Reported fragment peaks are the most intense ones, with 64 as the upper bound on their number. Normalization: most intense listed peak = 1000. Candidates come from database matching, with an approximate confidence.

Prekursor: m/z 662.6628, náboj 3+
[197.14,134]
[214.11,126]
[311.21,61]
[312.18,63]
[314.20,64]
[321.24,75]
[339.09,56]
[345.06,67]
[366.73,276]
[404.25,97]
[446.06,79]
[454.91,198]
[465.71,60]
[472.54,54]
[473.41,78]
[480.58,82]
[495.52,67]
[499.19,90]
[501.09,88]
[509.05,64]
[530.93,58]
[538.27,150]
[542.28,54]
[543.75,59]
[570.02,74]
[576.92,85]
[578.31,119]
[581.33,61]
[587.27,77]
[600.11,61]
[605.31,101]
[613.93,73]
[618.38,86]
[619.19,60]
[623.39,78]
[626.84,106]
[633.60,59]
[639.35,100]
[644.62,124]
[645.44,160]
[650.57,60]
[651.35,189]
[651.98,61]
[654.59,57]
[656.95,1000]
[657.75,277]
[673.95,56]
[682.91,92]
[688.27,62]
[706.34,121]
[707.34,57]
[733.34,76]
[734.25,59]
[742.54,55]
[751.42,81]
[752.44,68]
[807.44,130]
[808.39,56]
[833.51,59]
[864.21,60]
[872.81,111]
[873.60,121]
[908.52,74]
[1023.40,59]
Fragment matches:
214.11  a(2)
321.24  y(2)
339.09  b(3)-H2O
404.25  y(6)^2
454.91  y(7)^2
578.31  y(4)
656.95  precursor-H2O^3
682.91  y(11)^2
688.27  y(5)-H2O
706.34  y(5)
707.34  y(5)+i
733.34  b(6)-NH3
751.42  y(12)^2
807.44  y(6)
808.39  y(6)+i
833.51  b(14)^2
872.81  y(14)^2
908.52  y(7)
1023.40  y(8)
ID: QIDQHQVNDTTQQER(+10.01)K(+8.01), high
Modifications: a heavy SILAC label on R15 and a heavy SILAC label on K16 | Elemental formula: C67[13C]12H130N22[15N]6O31 | Matched intensity: 40% | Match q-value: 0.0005 | Protein: Nuclear segregation protein BFR1 (BFR1, P38934) | Location: 40-55 | Protein's organism: Saccharomyces cerevisiae | Residues whose order the peaks leave open: Q1-I2, D3-Q4, Q6-N8, Q13-E14, R15-K16

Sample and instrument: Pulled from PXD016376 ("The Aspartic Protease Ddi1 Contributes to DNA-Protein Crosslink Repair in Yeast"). The sample originates from Saccharomyces cerevisiae. Chromatin pellets in 8 M urea, reduced/alkylated, Benzonase plus LysC then trypsin digestion, C18 desalting; 50 cm C18 nano-LC (nLC1000) on Orbitrap Fusion, HCD/EThcD fragmentation, ion-trap MS/MS, SILAC quantification. The sample: material: chromatin fraction. Digestion was done with trypsin. Run on Orbitrap Fusion, fragmented with HCD. Fragments were measured at unit resolution, so match them within 0.5 m/z.